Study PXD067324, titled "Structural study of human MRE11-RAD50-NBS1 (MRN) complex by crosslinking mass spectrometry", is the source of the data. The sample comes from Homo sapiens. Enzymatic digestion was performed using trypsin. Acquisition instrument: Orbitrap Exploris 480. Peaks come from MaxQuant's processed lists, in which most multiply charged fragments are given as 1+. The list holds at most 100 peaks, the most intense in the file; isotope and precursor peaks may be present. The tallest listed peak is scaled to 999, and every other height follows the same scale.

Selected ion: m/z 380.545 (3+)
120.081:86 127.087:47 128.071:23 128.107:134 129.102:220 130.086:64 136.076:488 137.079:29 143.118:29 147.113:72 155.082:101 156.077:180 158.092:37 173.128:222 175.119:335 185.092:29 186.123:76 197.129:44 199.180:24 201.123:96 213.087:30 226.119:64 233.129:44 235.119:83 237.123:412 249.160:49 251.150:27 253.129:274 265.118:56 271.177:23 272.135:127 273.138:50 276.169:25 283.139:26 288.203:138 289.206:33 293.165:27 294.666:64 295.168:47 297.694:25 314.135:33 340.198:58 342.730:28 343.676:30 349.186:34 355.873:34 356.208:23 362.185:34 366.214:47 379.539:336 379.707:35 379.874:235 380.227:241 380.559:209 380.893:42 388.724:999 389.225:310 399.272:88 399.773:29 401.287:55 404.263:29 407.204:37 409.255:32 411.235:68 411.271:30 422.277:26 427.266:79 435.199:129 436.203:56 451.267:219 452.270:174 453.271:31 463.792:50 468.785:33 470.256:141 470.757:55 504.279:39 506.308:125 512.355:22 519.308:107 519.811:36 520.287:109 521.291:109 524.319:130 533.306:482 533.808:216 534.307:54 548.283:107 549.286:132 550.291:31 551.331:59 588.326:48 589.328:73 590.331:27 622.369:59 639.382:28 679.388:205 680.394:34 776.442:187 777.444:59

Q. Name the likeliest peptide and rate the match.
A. VTYPGAGKLPH, probability 99%

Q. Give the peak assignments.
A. 136.08 is immonium Y | 137.08 is immonium Y 13C | 156.08 is y(1) | 173.13 is a(2) | 201.12 is b(2) | 226.12 is PGA internal | 235.12 is y(2)-H2O | 253.13 is y(2) | 276.17 is y(5)++ | 283.14 is PGAG internal | 340.20 is y(7)++ | 366.21 is y(3) | 388.72 is y(8)++ | 389.23 is y(8)++ 13C | 411.24 is PGAGK internal | 470.26 is y(9)++ | 470.76 is y(9)++ 13C | 524.32 is PGAGKL internal | 551.33 is y(5) | 622.37 is y(6) | 679.39 is y(7) | 680.39 is y(7) 13C | 776.44 is y(8) | 777.44 is y(8) 13C

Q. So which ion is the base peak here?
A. mz=388.724; ion=y(8)++; description=the last 8 residues (PGAGKLPH), charge 2+